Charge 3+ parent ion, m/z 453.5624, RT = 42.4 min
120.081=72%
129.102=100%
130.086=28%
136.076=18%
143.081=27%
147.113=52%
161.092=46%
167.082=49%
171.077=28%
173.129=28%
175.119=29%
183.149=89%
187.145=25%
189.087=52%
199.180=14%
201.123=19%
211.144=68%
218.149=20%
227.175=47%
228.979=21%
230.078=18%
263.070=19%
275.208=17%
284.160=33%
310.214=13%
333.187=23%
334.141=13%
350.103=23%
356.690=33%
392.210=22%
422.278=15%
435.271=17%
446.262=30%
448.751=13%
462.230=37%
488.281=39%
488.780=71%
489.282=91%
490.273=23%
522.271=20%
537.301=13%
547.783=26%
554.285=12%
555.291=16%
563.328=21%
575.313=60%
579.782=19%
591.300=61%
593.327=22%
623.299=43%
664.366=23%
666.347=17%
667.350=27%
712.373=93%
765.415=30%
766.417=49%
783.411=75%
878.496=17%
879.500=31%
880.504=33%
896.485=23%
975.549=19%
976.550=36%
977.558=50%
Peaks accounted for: 175.119 [y1 +R]; 333.187 [y3 +SA]; 462.230 [y4 +E]; 575.313 [y5 +L]; 712.373 [y6 +H]; 356.690 [y6++]; 783.411 [y7 +A]; 392.210 [y7++]; 448.751 [y8++ +L]; 522.271 [y9++ +M(ox)]; 579.782 [y10++ +D]; 623.299 [y11++ +S]; 201.123 [b2 +LS]; 490.273 [y9-CH4SO++]; 547.783 [y10-CH4SO++]; 591.300 [y11-CH4SO++]; 173.129 [a2]; 350.103 [int. SDM(ox)]; 435.271 [int. LAHL]
Best hit: LSDM(ox)LAHLESAR
How sure: 0.99
Modified residues: oxidation on M4
Formula: C56H95N17O20S
Precursor mass error: -0.5 ppm
Share of listed intensity explained: 30%
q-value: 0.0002
Order not fixed by the main ion series: S10-A11

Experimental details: enzyme=trypsin. Acquisition: HCD on Orbitrap Exploris 480.